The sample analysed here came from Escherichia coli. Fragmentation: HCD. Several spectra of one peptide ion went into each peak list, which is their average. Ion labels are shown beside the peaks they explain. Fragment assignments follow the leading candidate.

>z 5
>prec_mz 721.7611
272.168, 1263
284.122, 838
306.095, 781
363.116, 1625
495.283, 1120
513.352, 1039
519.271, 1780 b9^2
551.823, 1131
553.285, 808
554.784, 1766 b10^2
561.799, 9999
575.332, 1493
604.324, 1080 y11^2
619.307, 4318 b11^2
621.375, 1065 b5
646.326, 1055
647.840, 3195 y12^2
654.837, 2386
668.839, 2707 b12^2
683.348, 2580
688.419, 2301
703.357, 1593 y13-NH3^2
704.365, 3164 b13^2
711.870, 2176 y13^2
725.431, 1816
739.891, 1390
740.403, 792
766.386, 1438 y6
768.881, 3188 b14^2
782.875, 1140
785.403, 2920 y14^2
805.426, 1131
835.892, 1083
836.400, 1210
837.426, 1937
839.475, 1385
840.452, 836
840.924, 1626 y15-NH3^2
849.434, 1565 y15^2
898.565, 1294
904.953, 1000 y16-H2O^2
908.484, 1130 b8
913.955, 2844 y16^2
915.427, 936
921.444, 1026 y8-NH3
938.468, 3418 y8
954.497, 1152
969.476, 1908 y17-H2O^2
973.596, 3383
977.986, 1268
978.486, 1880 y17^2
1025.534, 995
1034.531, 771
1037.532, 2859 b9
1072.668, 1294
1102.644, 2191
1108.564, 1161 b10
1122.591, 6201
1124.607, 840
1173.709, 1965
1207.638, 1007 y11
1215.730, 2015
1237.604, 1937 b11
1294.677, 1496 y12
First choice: KHEIISEAEAEVAEIQ[Deamidated]EQFQSGLVTAGERYNK (98%)
PTMs: deamidation on Q16
Formula: C156H246N42O56
Theoretical neutral mass: 3603.7693 Da
Share of listed intensity explained: 46%
Bonds covered: 17 of 31
Species: Escherichia coli
Residues whose order the peaks leave open: K1-I5, S6-A8, G22-V24, T25-A26, G27-K32